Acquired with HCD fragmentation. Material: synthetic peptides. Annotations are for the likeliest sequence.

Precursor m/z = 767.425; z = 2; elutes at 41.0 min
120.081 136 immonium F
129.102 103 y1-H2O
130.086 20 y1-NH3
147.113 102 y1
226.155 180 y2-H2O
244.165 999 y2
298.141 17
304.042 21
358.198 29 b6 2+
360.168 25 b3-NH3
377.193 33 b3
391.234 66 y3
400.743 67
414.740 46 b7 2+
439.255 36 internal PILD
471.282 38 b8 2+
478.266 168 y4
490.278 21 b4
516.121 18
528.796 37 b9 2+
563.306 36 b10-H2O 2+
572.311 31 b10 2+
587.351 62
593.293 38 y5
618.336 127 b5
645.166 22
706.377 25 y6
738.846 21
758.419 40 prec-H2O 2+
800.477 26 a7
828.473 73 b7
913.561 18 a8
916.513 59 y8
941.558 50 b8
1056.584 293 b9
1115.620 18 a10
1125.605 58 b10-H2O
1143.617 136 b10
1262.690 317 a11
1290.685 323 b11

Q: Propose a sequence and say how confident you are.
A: YGRLQPILDSFPK
Confidence: confident

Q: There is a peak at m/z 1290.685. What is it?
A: m/z 1290.685 corresponds to b11, i.e. the first 11 residues (YGRLQPILDSF), charge 1+.

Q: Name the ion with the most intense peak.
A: The identity of the m/z 244.165 peak is y2: the last 2 residues (PK), charge 1+.

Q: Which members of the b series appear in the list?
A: b3, b4, b5, b6, b7, b8, b9, b10 and b11.